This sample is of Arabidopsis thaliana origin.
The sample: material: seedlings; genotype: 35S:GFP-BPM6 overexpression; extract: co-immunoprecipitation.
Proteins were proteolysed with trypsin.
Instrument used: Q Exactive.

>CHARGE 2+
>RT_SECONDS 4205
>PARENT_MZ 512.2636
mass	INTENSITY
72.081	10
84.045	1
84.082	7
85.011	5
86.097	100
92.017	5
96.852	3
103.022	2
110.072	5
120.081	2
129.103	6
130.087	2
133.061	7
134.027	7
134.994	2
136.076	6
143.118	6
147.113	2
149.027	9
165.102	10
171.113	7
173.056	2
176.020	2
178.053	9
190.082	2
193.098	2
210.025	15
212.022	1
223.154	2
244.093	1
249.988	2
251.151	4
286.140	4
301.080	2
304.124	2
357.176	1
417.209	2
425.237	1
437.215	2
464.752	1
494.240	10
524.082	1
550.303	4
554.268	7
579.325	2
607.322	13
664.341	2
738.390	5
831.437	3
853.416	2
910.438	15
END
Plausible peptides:
  IGDALHIGGGN | 0.99
PTMs: none
Share of listed intensity explained: 59%
Cleavages seen: 9 of 10
From protein: Dehydrin HIRD11 (HIRD11, Q9SLJ2)
Measured neutral mass: 1022.513 Da
Peptide ends: one end was not made by the enzyme
Residues whose order the peaks leave open: none
Peak assignments: 133.06 = y(1) | 190.08 = y(2) | 304.12 = y(4) | 417.21 = y(5) | 554.27 = y(6) | 738.39 = y(8) | 853.42 = y(9) | 910.44 = y(10) | 171.11 = b(2) | 286.14 = b(3) | 357.18 = b(4) | 607.32 = b(6) | 173.06 = y(2)-NH3 | 143.12 = a(2) | 579.33 = a(6) | 223.15 = int LH-CO | 244.09 = int GDA | 251.15 = int LH | 437.22 = int DALH | 86.10 = immonium L/I | 110.07 = immonium H